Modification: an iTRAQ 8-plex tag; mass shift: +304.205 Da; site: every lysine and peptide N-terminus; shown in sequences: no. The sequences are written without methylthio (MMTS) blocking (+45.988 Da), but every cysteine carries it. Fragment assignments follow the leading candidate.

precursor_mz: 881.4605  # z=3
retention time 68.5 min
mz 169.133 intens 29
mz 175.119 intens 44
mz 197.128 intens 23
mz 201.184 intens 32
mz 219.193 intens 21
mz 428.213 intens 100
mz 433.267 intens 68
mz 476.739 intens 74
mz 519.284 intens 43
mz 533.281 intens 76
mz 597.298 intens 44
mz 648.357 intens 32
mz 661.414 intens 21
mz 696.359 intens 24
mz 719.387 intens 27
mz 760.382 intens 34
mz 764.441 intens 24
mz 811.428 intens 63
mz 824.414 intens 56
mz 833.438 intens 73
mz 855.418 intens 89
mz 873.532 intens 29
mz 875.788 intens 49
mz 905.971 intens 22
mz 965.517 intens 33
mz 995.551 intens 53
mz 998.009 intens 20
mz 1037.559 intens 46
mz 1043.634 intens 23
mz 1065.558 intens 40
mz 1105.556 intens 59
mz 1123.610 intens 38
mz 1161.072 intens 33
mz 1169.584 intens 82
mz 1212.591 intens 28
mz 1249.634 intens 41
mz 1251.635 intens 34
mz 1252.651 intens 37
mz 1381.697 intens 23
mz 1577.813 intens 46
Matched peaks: no assignments
Possible peptides: none found
Observed mass: 2641.360 Da

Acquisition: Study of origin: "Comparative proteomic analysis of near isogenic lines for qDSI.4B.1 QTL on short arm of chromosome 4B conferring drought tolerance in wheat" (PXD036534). Sampled organism(s): Triticum aestivum. Conditions of this sample: strain: near-isogenic line pair qDSI.4B.1-8; material: flag leaf; time: 7 days after anthesis; fraction: 8. Proteolysis was carried out with trypsin. Mass spectrometer used: Q Exactive HF.